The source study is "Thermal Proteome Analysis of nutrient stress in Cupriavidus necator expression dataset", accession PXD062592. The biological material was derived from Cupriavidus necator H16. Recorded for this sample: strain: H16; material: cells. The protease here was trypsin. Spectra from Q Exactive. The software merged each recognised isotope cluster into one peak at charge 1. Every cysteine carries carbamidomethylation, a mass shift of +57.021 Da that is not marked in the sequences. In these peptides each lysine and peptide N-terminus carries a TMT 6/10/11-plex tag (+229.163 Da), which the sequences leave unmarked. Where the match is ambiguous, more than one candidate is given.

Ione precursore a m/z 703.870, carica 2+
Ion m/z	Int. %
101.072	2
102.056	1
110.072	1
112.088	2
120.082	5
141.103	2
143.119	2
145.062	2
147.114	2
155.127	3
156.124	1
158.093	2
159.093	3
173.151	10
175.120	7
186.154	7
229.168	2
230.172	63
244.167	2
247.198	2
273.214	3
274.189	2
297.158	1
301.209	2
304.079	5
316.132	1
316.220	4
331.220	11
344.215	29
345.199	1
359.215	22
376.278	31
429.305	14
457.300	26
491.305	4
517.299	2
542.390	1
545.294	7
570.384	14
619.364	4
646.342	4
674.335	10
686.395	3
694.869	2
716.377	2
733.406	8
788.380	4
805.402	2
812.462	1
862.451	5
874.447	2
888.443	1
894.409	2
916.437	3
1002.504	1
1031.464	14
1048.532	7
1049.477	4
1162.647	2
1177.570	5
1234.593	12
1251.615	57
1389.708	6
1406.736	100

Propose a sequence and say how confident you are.
- EWENQDK | firm

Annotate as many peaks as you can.
101.072 Q immonium
102.056 E immonium
159.093 W immonium
230.172 cleaved tag
331.220 a1+
359.215 b1+
376.278 y1+
491.305 y2+
517.299 a2+
545.294 b2+
619.364 y3+
646.342 a3+
674.335 b3+
694.869 parent-H2O++
716.377 y4-NH3+
733.406 y4+
788.380 b4+
862.451 y5+
888.443 a5+
916.437 b5+
1031.464 b6+
1048.532 y6+
1406.736 parent+

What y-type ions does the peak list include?
y1, y2, y3, y4, y5 and y6.

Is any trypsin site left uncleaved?
Zero missed sites.